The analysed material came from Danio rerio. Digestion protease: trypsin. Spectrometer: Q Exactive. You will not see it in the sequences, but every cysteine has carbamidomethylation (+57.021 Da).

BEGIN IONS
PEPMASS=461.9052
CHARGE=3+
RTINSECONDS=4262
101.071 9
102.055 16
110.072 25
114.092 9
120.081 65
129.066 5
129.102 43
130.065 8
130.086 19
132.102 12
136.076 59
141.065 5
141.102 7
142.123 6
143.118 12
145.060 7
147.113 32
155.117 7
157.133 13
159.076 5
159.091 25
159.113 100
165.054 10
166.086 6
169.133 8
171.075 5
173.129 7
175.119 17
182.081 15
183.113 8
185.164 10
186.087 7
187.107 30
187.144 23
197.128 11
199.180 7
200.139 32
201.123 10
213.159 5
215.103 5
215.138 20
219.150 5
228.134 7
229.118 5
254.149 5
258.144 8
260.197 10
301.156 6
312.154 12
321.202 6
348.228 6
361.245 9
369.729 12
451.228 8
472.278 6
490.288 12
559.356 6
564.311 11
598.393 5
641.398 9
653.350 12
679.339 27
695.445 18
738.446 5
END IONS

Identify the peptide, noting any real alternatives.
SVLTDNTYETLK
Probability correct: 99%
Runners-up: n/a

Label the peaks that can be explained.
102.055 (immonium E); 129.102 (y1-H2O); 130.086 (y1-NH3); 136.076 (immonium Y); 147.113 (y1); 159.113 (a2); 187.107 (b2); 260.197 (y2); 361.245 (y3); 472.278 (y4-H2O); 490.288 (y4); 653.350 (y5)

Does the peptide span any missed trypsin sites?
No missed cleavages.

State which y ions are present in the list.
y1, y2, y3, y4 and y5.